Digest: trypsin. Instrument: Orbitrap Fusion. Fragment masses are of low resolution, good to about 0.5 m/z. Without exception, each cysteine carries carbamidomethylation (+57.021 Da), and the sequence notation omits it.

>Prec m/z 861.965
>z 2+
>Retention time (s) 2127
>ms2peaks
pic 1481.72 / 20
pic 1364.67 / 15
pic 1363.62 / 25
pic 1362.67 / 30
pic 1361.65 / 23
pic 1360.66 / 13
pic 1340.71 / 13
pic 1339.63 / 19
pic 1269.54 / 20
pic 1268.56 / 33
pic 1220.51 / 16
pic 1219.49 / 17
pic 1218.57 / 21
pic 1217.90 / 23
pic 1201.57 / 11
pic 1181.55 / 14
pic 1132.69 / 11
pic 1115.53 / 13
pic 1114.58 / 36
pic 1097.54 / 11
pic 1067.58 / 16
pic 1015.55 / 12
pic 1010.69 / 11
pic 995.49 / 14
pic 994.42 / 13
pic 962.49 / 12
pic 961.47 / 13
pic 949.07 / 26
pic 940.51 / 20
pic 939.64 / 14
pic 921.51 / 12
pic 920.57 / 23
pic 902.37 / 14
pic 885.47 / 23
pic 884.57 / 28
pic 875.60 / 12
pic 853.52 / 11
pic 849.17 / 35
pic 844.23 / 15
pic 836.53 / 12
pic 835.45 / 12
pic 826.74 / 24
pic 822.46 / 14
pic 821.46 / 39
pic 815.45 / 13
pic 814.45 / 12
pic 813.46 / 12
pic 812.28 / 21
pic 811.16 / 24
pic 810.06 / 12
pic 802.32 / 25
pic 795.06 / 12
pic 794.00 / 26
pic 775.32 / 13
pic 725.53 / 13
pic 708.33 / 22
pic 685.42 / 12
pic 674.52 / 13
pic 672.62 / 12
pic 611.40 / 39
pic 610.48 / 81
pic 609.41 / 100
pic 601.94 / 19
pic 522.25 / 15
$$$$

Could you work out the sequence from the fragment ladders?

The precursor ion (m/z 861.965, charge 2+) has a neutral mass of 1721.915 Da.

y ions in order from the C-terminus, measured from water plus a proton (19.018):
y? 522.25: +503.23 = a gap (residues unknown)
y? 609.41: +87.16 = S
y? 708.33: +98.92 = V
y? 821.46: +113.13 = L/I
y? 920.57: +99.11 = V
y? 1067.58: +147.01 = F
y? 1181.55: +113.97 = N
y? 1268.56: +87.01 = S
y? 1339.63: +71.07 = A
y? 1481.72: +142.09 = a mass that would fit A + A
From the final y ion to the full peptide (MH+): 241.20 = possibly K/Q + L/I (order not shown)

b ions: N-terminus first, starting mass one proton (1.007):
b? 902.37: +901.36 = a gap (residues unknown)
b? 1015.55: +113.18 = L/I
b? 1114.58: +99.03 = V
b? 1201.57: +86.99 = S
The whole peptide (MH+ - H2O) lies 503.34 above the last b ion, matching a gap (residues unknown)

The steps fix {241.20}{142.09}ASNFVLVS{503.23}, where a mass stands for residues that they leave open. Each L may be isoleucine.

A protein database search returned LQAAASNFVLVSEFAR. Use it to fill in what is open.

241.20 Da is LQ, whose residues add up to 241.143.
142.09 Da is AA, whose residues add up to 142.074.
503.23 Da is EFAR, whose residues add up to 503.249.
Total: 1721.910 Da calculated, 1721.915 Da from the precursor.

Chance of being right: 99%
Labelled peaks: 522.25 (y4), 609.41 (y5), 708.33 (y6), 821.46 (y7), 822.46 (y7 iso1), 902.37 (b9), 920.57 (y8), 921.51 (y8 iso1), 1015.55 (b10), 1067.58 (y9), 1097.54 (b11-NH3), 1114.58 (b11), 1115.53 (b11 iso1), 1181.55 (y10), 1201.57 (b12), 1268.56 (y11), 1269.54 (y11 iso1), 1339.63 (y12), 1340.71 (y12 iso1), 1481.72 (y14)